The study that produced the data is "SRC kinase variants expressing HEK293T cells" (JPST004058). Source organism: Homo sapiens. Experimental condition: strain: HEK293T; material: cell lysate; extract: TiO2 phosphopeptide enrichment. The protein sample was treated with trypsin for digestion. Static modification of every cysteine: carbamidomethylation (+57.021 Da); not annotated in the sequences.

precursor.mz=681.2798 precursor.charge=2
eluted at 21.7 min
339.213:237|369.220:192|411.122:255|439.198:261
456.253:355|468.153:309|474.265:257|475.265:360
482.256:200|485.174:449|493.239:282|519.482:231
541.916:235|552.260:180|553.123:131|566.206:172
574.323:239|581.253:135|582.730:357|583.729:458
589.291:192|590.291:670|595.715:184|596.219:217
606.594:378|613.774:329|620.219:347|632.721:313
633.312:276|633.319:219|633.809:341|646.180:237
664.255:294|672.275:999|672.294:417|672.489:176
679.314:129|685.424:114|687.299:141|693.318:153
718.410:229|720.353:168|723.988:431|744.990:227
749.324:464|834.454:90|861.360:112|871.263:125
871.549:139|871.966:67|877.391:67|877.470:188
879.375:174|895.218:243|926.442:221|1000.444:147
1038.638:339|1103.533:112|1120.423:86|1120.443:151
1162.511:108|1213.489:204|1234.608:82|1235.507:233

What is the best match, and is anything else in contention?
QLY[+79.9663]QCDAIDR (99%)

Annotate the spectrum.
439.198 y7++, 456.253 y4-H2O, 468.153 b3-NH3, 474.265 y4, 485.174 b3, 589.291 y5, 596.219 b4-NH3, 672.275 precursor-H2O++, 749.324 y6, 871.263 b6-NH3, 877.391 y7, 1120.423 y8